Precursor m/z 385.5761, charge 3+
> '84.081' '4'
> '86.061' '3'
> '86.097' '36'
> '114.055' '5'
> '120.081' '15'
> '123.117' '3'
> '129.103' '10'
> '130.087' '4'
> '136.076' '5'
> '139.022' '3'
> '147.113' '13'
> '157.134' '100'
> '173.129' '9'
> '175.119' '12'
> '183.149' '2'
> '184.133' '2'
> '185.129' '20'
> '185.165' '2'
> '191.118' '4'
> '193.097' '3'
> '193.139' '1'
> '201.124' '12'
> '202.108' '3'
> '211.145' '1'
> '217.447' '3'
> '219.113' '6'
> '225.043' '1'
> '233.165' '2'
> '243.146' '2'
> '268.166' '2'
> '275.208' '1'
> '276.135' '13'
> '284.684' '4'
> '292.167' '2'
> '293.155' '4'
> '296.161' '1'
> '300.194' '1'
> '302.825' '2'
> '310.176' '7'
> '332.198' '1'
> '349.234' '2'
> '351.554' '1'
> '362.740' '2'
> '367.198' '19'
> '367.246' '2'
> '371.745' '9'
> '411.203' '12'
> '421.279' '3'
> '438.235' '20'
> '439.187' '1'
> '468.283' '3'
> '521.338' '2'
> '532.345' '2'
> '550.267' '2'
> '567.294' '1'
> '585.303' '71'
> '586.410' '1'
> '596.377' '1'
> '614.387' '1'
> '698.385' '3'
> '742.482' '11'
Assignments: 147.113 y(1)+ +K; 275.208 y(2)+ +K; 532.345 y(4)+ +KE; 742.482 y(6)+ +PL; 371.745 y(6)++; 421.279 y(7)++ +V; 521.338 y(9)++ +SL; 114.055 b(1)+ +[Acetyl]-A; 129.103 y(1)-H2O+; 130.087 y(1)-NH3+; 362.740 y(6)-H2O++; 296.161 b(3)-H2O+; 86.061 a(1)+; 84.081 imm(K-NH3); 86.097 imm(L/I)
Leading candidate: [Acetyl]-ASLVPLKEKK, 0.99
Mods: acetylation on the N-terminus
Elemental formula: C53H95N13O15
Calculated monoisotopic mass: 1153.7071 Da
Error: -0.5 ppm
Backbone bonds with an ion: 6 of 9
Taxon: Mus musculus
Neutral mass: 1153.706 Da

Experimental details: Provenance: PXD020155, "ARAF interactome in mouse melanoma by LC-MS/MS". Species: Mus musculus. The study asks which proteins bind ARAF in NRAS-mutated mouse melanoma cells. Endogenous ARAF was immunoprecipitated from ARAF-only cells (BRAF and CRAF double knockout, 5 replicates) and from control cells with shRNA knockdown of ARAF (4 replicates). The immune complexes were compared by label-free quantitative LC-MS/MS. Sample conditions: strain: NRAS-mutated mouse melanoma cells; material: cultured melanoma cells; medium: HAM F-12 with 10% fetal bovine serum; extract: anti-ARAF immunoprecipitation, on-bead tryptic digest. Enzyme used for proteolysis: trypsin. The measurements used Q Exactive HF-X as the mass spectrometer and HCD for fragmentation.